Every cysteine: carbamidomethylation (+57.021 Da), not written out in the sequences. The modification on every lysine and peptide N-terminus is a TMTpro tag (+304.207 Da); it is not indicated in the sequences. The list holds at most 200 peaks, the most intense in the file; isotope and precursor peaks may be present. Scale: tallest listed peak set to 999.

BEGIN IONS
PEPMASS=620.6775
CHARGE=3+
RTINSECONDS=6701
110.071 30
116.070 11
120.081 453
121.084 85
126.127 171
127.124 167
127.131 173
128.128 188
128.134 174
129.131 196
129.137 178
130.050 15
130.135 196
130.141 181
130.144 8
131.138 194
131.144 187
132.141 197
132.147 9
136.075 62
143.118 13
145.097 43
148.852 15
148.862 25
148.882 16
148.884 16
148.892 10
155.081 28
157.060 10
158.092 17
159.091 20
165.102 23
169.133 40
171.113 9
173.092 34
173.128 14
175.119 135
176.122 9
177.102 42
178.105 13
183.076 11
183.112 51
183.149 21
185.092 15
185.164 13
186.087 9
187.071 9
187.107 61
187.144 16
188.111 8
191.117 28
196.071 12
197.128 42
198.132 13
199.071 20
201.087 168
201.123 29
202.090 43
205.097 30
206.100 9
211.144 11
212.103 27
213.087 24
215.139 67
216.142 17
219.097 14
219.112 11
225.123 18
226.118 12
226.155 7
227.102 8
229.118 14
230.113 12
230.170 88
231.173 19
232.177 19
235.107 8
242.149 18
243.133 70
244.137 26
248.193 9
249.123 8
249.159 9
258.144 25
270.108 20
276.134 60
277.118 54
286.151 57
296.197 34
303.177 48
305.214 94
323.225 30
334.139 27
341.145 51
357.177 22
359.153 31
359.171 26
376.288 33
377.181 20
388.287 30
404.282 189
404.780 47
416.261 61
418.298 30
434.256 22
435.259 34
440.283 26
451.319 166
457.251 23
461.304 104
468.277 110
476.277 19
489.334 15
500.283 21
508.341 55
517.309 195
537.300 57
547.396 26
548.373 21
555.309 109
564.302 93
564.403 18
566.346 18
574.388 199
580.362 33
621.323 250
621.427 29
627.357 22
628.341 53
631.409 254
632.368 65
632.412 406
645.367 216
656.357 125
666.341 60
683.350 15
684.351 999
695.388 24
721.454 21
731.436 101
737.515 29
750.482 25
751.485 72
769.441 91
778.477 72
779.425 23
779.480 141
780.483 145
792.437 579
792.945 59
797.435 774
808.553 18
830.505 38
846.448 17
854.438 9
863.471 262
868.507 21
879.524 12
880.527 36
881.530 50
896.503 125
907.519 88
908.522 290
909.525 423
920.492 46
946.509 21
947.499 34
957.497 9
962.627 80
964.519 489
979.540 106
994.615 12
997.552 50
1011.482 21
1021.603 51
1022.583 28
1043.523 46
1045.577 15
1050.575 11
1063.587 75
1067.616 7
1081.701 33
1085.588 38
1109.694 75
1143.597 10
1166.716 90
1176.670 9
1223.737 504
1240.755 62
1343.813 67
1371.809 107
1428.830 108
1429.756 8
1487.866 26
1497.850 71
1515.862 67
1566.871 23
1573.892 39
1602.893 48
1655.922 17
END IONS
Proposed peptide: YSELVTAFQTLQR, 0.99
PTMs: only the fixed ones | Precursor error: -0.4 ppm | Explained intensity: 56% | Bond coverage: 12 of 12 | Protein match: Golgin subfamily A member 4 (Golga4, Q91VW5) | Residues: 178-190 | Observed mass: 1859.011 Da
Fragment ions: 120.08 is imm(F), 121.08 is imm(F) iso1, 126.13 is reporter, 127.12 is reporter, 127.13 is reporter, 128.13 is reporter, 128.13 is reporter, 129.13 is reporter, 129.14 is reporter, 130.14 is reporter, 130.14 is reporter, 130.14 is reporter, 131.14 is reporter, 131.14 is reporter, 132.14 is reporter, 132.15 is reporter, 136.08 is imm(Y), 145.10 is int TA-CO, 155.08 is int TA-H2O, 158.09 is y1-NH3, 173.09 is int TA, 173.13 is int VT-CO, 175.12 is y1, 176.12 is y1 iso1, 183.11 is int VT-H2O, 187.14 is int TL-CO, 191.12 is int AF-CO, 197.13 is int TL-H2O, 198.13 is int TL-H2O iso1, 201.12 is int VT, 212.10 is int QT-H2O, 215.14 is int TL, 216.14 is int TL iso1, 219.11 is int AF, 225.12 is int EL-H2O, 230.11 is int QT, 242.15 is int LQ, 243.13 is int EL, 244.14 is int EL iso1, 276.13 is int FQ, 286.15 is y2-NH3, 303.18 is y2, 305.21 is cleaved tag, 359.17 is int FQT-H2O, 377.18 is int FQT, 416.26 is y3, 440.28 is a1, 468.28 is b1, 500.28 is y4-NH3, 517.31 is y4, 537.30 is b2-H2O, 555.31 is b2, 627.36 is y5-H2O, 628.34 is y5-NH3, 645.37 is y5, 656.36 is a3, 666.34 is b3-H2O, 684.35 is b3, 769.44 is a4, 779.43 is b4-H2O, 792.44 is y6, 797.44 is b4, 846.45 is y7-NH3, 863.47 is y7, 868.51 is a5, 896.50 is b5, 946.51 is y8-H2O, 947.50 is y8-NH3, 964.52 is y8, 979.54 is b6-H2O, 997.55 is b6, 1045.58 is y9-H2O, 1050.58 is b7-H2O, 1063.59 is y9, 1176.67 is y10

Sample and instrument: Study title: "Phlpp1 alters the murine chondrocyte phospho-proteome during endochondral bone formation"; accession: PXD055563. Material from Mus musculus was analysed. Protease: trypsin. Instrument used: Orbitrap Fusion Lumos.